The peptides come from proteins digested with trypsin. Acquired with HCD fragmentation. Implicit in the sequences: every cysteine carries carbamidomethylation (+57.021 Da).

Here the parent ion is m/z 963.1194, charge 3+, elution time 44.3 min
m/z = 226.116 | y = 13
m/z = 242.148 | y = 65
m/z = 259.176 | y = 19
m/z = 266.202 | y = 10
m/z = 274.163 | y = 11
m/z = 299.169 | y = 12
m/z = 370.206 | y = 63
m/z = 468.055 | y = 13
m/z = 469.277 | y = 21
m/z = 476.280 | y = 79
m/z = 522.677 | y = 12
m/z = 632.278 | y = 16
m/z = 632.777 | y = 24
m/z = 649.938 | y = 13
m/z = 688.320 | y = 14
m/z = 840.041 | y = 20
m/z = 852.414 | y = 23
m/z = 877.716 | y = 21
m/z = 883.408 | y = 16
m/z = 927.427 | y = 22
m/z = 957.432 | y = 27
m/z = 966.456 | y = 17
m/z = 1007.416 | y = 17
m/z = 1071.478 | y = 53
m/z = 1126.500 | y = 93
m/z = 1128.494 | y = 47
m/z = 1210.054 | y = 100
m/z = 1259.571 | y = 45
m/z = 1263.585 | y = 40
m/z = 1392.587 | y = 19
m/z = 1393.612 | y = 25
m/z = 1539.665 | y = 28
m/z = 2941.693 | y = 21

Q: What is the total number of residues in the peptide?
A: Residues: 23.

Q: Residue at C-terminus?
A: Arginine, written R.

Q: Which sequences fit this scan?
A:
  AGLQVYNKCWKFEHCNFNDVTTR	almost certain

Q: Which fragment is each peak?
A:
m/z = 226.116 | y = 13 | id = ?
m/z = 242.148 | y = 65 | id = b3
m/z = 259.176 | y = 19 | id = ?
m/z = 266.202 | y = 10 | id = ?
m/z = 274.163 | y = 11 | id = ?
m/z = 299.169 | y = 12 | id = internal GLQ
m/z = 370.206 | y = 63 | id = b4
m/z = 468.055 | y = 13 | id = ?
m/z = 469.277 | y = 21 | id = b5
m/z = 476.280 | y = 79 | id = y4
m/z = 522.677 | y = 12 | id = ?
m/z = 632.278 | y = 16 | id = y10^2
m/z = 632.777 | y = 24 | id = y10^2 13C
m/z = 649.938 | y = 13 | id = ?
m/z = 688.320 | y = 14 | id = y6-17
m/z = 840.041 | y = 20 | id = ?
m/z = 852.414 | y = 23 | id = y7
m/z = 877.716 | y = 21 | id = ?
m/z = 883.408 | y = 16 | id = ?
m/z = 927.427 | y = 22 | id = y14^2
m/z = 957.432 | y = 27 | id = precursor-17^3
m/z = 966.456 | y = 17 | id = y8
m/z = 1007.416 | y = 17 | id = y15^2
m/z = 1071.478 | y = 53 | id = y16^2
m/z = 1126.500 | y = 93 | id = y9
m/z = 1128.494 | y = 47 | id = y17^2
m/z = 1210.054 | y = 100 | id = y18^2
m/z = 1259.571 | y = 45 | id = y19^2
m/z = 1263.585 | y = 40 | id = ?
m/z = 1392.587 | y = 19 | id = y11
m/z = 1393.612 | y = 25 | id = ?
m/z = 1539.665 | y = 28 | id = y12
m/z = 2941.693 | y = 21 | id = ?

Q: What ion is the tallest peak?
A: The ion y18^2 gives the peak at m/z 1210.054; it corresponds to the last 18 residues (YNKCWKFEHCNFNDVTTR), charge 2+.

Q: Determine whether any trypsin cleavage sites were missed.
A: The peptide has 2, after K8 and K11.